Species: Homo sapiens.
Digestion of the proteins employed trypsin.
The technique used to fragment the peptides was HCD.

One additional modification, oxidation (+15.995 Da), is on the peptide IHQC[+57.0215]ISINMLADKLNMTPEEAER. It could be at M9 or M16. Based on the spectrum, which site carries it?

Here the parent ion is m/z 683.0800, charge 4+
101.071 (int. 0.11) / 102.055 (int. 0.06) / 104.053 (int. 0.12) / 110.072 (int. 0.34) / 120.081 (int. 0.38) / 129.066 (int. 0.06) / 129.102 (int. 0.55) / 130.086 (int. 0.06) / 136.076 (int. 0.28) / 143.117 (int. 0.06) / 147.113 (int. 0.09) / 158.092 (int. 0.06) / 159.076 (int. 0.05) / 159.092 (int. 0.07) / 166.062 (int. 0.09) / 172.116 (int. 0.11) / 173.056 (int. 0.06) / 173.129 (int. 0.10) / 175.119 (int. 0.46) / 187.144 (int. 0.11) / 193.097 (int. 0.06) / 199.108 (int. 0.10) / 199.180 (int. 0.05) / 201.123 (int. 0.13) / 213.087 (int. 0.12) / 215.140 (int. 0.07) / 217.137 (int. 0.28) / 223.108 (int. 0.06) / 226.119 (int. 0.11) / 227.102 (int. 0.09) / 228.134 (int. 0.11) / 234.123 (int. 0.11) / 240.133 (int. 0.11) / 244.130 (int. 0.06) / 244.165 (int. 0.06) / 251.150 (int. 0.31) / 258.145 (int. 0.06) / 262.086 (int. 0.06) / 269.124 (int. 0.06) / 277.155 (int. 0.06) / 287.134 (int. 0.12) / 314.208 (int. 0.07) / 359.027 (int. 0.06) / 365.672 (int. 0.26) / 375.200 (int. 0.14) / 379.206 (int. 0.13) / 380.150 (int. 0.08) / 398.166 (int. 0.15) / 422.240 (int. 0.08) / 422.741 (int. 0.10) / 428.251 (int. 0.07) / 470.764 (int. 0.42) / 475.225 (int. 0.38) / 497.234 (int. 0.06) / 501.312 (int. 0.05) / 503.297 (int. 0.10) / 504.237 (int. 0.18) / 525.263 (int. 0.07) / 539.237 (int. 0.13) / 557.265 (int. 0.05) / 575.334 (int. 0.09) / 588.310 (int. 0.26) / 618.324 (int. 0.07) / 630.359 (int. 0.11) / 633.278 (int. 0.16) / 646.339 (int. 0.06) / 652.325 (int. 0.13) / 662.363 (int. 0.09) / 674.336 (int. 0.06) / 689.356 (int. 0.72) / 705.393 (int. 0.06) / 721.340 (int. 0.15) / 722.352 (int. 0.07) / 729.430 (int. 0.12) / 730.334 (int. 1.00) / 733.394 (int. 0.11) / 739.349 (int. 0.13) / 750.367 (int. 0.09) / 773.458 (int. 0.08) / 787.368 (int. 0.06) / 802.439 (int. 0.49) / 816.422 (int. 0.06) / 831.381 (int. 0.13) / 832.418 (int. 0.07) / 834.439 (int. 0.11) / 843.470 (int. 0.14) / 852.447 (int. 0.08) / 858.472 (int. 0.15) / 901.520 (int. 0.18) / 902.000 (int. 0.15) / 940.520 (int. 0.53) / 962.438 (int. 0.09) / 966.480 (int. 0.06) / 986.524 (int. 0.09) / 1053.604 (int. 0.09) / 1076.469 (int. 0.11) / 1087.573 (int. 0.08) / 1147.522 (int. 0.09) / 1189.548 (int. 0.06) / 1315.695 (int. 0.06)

The peptide is IHQC[+57.0215]ISINM[+15.9949]LADKLNMTPEEAER; the site is M9. The signal assigned to y8+ at 962.438, y9+ at 1076.469 and y10+ at 1189.548 is compatible with M9 and not with M16.

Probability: 0.99
Identified fragments:
y1+: 175.12
y3+: 375.20
y4+: 504.24
y5+: 633.28
y6+: 730.33
y6++: 365.67
y7+: 831.38
y8+: 962.44
y9+: 1076.47
y10+: 1189.55
b2+: 251.15
b3+: 379.21
b4+: 539.24
b5+: 652.33
b6+: 739.35
b7+: 852.45
b8+: 966.48
b9++: 557.27
y1-NH3+: 158.09
y2-NH3+: 287.13
b6-H2O+: 721.34
b7-H2O+: 834.44
b8-NH3++: 475.23
int ISI: 314.21
int ISIN: 428.25
immonium Q: 101.07
immonium E: 102.06
immonium M: 104.05
immonium H: 110.07